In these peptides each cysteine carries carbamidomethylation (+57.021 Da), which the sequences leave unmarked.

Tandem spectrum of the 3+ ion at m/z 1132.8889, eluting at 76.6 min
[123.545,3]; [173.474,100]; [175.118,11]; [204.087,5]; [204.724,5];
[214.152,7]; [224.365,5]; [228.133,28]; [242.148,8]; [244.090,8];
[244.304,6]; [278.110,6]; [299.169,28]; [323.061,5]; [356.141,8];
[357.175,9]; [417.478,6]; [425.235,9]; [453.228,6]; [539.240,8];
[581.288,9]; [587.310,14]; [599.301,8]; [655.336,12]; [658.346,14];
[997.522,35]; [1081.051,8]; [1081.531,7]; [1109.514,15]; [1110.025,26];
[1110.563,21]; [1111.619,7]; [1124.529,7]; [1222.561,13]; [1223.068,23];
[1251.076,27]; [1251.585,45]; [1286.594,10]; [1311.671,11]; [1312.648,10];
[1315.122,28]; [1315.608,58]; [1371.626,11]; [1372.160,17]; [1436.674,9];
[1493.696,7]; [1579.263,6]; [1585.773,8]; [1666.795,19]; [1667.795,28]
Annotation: 175.118 y1; 228.133 b2; 242.148 int. LGA; 299.169 b3; 357.175 int. LNE; 587.310 y5; 655.336 b6; 658.346 y6; 997.522 y9; 1109.514 y21++; 1222.561 y23++; 1223.068 y23++ M+1; 1251.076 y24++; 1251.585 y24++ M+1; 1286.594 y25++; 1315.122 y26++
Best hit: VQALNELGAGPEPDAEIGHSGEDIPLEAPSEVR
Chance of being right: 90%
PTMs: none | Molecular formula: C145H230N40O54 | Intensity explained: 41% | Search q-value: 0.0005 | Organism: Labeo rohita | Precursor neutral mass: 3395.645 Da | Stretches of unproven order: V1-Q2, L4-E6, P11-E12, P13-I24, P25-E27, P29-V32

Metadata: The specimen is from Labeo rohita. The digesting enzyme was trypsin. Acquisition details: instrument Orbitrap Fusion, fragmentation HCD.